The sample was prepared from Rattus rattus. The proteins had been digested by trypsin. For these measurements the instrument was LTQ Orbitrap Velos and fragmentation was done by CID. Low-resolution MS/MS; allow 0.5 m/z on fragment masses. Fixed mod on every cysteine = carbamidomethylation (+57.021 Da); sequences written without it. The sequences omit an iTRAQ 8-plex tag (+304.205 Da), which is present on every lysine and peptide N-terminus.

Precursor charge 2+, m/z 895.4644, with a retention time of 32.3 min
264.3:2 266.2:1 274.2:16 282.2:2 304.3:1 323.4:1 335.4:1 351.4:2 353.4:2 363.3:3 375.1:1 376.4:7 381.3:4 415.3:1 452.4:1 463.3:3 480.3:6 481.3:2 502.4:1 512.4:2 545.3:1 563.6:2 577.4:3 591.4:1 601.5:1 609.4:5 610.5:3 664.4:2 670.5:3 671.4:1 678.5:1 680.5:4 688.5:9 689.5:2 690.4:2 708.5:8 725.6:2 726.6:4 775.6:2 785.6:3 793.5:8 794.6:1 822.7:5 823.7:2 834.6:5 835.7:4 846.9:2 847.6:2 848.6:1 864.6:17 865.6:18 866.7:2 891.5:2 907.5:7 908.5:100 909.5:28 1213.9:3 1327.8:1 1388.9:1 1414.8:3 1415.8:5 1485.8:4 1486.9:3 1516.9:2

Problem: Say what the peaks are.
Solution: {"274.2": "y2 +VR", "502.4": "y4 +VE", "601.5": "y5 +V", "688.5": "y6 +S", "785.6": "y7 +P", "1414.8": "y13", "376.4": "b1 +A", "463.3": "b2 +S", "577.4": "b3 +N", "793.5": "b5 +SE", "908.5": "b6 +D", "1516.9": "b12", "670.5": "y6-H2O", "864.6": "y8-H2O", "865.6": "y8-NH3", "891.5": "b6-NH3", "689.5": "y6 M+1", "794.6": "b5 M+1", "866.7": "y8-NH3 M+1", "909.5": "b6 M+1"}

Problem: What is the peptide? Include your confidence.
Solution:
1. ASNSEDPPSVVEVR (prob. 99%)

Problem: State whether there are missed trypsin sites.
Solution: The peptide contains none.

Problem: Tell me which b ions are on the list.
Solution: b1, b2, b3, b5, b6 and b12.

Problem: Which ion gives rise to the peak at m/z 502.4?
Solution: The peak at m/z 502.4 is assigned to y4, which represents the last 4 residues (VEVR), charge 1+.

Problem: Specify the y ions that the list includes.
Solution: y2, y4, y5, y6, y7 and y13.